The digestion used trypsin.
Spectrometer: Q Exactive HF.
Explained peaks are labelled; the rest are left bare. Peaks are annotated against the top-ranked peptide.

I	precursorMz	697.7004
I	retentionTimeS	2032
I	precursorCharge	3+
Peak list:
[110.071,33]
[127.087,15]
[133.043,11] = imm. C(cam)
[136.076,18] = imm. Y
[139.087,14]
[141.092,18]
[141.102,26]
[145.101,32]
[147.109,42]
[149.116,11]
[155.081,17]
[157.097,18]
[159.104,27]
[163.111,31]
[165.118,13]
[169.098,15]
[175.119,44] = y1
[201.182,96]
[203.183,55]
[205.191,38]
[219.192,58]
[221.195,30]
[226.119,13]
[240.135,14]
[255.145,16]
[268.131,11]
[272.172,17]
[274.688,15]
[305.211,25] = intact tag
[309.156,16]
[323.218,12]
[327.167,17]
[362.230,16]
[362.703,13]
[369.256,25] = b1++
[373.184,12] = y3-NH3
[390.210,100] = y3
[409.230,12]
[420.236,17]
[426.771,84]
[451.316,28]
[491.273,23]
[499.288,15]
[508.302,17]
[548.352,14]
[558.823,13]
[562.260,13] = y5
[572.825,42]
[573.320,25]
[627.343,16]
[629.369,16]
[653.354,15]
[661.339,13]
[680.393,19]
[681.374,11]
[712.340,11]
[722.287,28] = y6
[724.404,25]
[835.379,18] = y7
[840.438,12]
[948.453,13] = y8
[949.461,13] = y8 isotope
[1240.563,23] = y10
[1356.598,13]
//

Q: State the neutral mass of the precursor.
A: The expression (m/z − 1.00728) × 3 evaluates to 2090.079 Da.

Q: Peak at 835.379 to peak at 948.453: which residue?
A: The distance between the peaks is 113.074, which fits the residue mass of leucine or isoleucine (L/I), 113.084.

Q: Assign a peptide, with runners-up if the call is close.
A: (+304.21)-K(+304.21)NYELLC(+57.02)GDNTR
Est. probability: 0.90